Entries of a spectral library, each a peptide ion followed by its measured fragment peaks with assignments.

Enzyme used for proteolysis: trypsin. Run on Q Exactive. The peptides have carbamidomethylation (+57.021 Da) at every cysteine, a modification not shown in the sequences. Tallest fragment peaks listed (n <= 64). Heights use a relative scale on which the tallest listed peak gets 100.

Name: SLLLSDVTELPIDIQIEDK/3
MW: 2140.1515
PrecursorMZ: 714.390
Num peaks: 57
101.071 7 immonium Q
102.055 18 immonium E
120.081 8
129.102 7 y1-H2O
136.466 4
147.113 9 y1
152.262 4
173.128 100 a2
183.149 48 int. LP-CO
199.180 7 int. LL-CO
201.122 79 b2
203.103 3 int. TE-CO
204.003 4
211.143 6 int. LP
227.174 6 int. LL
229.117 10 int. ID
231.096 8 int. TE
242.150 9 int. IQ
262.139 18 y2
269.185 7
296.194 6 b3-H2O
298.139 9 int. LSD-H2O
302.135 7 int. SDV
314.207 39 b3
316.151 11 int. LSD
326.171 54 int. PID
357.176 15 int. DIQ
373.171 12 y3-H2O
385.166 6
411.262 5
439.254 18 int. LPID
442.589 5
442.650 7
470.264 7 int. IDIQ
498.254 9
504.265 5 y4
523.921 4
535.791 8 y9^2
567.312 23 int. PIDIQ
567.669 4
614.309 5 y5-H2O
615.303 6 y5-NH3
629.349 5 b6
632.325 18 y5
650.095 4
680.397 7 int. PIDIQI
681.380 5
745.405 20 y6
782.309 5
829.232 5
860.428 42 y7
924.457 6
973.515 11 y8
1070.571 50 y9
1368.384 6
1834.403 6
1961.296 7
Probability: 99%

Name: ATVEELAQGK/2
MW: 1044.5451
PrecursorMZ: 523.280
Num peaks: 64
101.071 34 immonium Q
102.055 27 immonium E
110.060 11
110.071 37
120.081 70
127.086 15
129.102 74 y1-H2O
130.086 41 y1-NH3
136.075 44
145.097 77 a2
147.112 47 y1
155.081 42 b2-H2O
155.118 7
158.091 9 int. QG-CO
159.076 7
167.054 9
173.092 64 b2
173.129 65 int. TV-CO
175.118 30
183.075 7
183.112 26 int. TV-H2O
183.148 9
185.127 7 int. LA
186.088 9 int. QG
187.107 8 y2-NH3
199.143 58
199.180 57
200.101 10 int. AQ
201.122 70 int. TV
204.134 72 y2
221.129 21
226.116 7
229.117 55 int. VE
239.115 9
254.149 40 b3-H2O
259.091 17 int. EE
263.867 6
270.141 8
274.186 8
288.201 75
301.057 16
314.180 25 y6-H2O^2
315.165 42 y3-NH3
332.191 47 y3
354.164 27 int. EEL-H2O
368.191 16
371.238 17
372.176 16 int. EEL
388.254 7
401.203 8 b4
403.231 84 y4
425.198 17
442.584 35
444.692 12
516.310 43 y5
518.259 8
616.349 9
645.353 88 y6
658.364 9
756.382 20 y7-H2O
767.414 10
774.399 100 y7
818.362 46
873.459 20 y8
Probability: 99%

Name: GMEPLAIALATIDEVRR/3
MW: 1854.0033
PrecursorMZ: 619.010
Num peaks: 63
136.076 1
157.134 4 int. LA-CO
159.092 3
161.075 14 a2
175.119 8 y1
183.149 11 int. PL-CO
185.129 5 int. LA
189.070 10 b2
209.093 1
211.144 7 int. PL
256.167 3 int. AIA
280.170 1 y4^2
282.181 10 int. PLA
294.181 3
318.113 1 b3
353.219 1
367.272 3
369.251 1 int. LAIA
386.972 1
387.003 2
393.215 3
395.268 2 int. PLAI
430.290 2 y3
444.752 2 y7^2
466.301 5 int. PLAIA
480.270 3 y8^2
506.301 1
513.642 2
559.331 10 y4
621.276 2
657.336 2 y5-NH3
769.959 5
787.449 1 y6
824.974 2 y15-H2O^2
825.475 5 y15-NH3^2
834.478 1
871.464 1 y7-NH3
888.494 4 y7
916.508 2
941.511 3 y8-H2O
942.500 6 y8-NH3
959.529 5 y8
969.536 1
988.549 1
1055.593 4 y9-NH3
1072.616 8 y9
1083.623 1
1126.622 7 y10-NH3
1143.656 29 y10
1153.659 1
1256.732 29 y11
1267.739 1
1310.748 1 y12-NH3
1327.770 50 y12
1363.795 2
1381.787 1
1440.855 31 y13
1519.899 5 y14-H2O
1537.908 100 y14
1547.890 6
1548.108 2
1666.945 13 y15
1857.244 1
Probability: 99%

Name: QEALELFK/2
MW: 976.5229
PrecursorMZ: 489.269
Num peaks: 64
101.070 14 a1
102.055 18 immonium E
110.071 3
120.081 100 immonium F
129.066 17
129.102 67 y1-H2O
130.050 3
130.086 59 y1-NH3
136.075 4
147.112 90 y1
155.117 2
157.133 33 int. AL-CO
167.081 17
169.133 6
175.118 2
183.112 2
185.128 30 int. AL
195.076 34
197.128 6
200.138 5
201.087 5 int. EA
212.103 31
213.086 21
215.138 16 int. LE-CO
225.122 2 int. LE-H2O
230.112 11 a2
231.148 2
233.164 10 int. LF-CO
240.097 26 b2-H2O
241.080 24 b2-NH3
243.133 44 int. LE
258.107 6 b2
261.159 3 int. LF
276.170 12 y2-H2O
284.123 9
294.180 89 y2
311.134 28 b3-H2O
312.115 11 b3-NH3
314.170 37 int. EAL
325.196 2 y5^2
356.218 12 int. LEL
390.201 3 int. ELF
396.223 10
397.207 9
399.259 2
407.264 36 y3
424.217 21 b4-H2O
425.206 9 b4-NH3
427.254 7 int. ALEL
442.240 2
442.306 2
443.217 2
505.269 2
518.295 20 y4-H2O
525.262 7
535.248 2
536.307 41 y4
553.260 86 b5-H2O
649.388 23 y5
666.341 33 b6-H2O
720.426 32 y6
854.525 2
959.519 19
994.447 2
Probability: 99%